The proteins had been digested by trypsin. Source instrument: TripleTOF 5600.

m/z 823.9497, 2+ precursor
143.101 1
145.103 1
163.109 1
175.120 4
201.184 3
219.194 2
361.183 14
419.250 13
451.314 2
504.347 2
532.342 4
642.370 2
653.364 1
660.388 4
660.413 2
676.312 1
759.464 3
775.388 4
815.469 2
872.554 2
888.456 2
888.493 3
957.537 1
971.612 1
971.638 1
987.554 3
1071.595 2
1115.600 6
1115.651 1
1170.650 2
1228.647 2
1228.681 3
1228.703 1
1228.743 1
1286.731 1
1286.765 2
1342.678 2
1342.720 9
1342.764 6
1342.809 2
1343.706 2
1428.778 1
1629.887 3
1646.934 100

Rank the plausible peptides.
(+304.21)-NIQVIVVTDGER
Assignment confidence: confident, 99%

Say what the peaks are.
{"y1": 175.120, "y3": 361.183, "y6": 676.312, "y7": 775.388, "y8": 888.493, "y9": 987.554, "y10": 1115.600, "y11": 1228.681, "b1": 419.250, "b2": 532.342, "b3": 660.388, "b4": 759.464, "b5": 872.554, "b6": 971.612, "b9": 1286.765, "b3-H2O": 642.370, "a2": 504.347, "precursor-NH3^2": 815.469, "precursor": 1646.934}

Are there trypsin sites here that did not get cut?
Count: 0.

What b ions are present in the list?
b1, b2, b3, b4, b5, b6 and b9.

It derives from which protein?
ABC transporter G family member (Ahy_B08g094432, A0A444Y907), residues 1650 to 1661 (shared; other genes: 9).

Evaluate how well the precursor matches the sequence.
m/z (calc) = 823.9726; error = -27.8 ppm.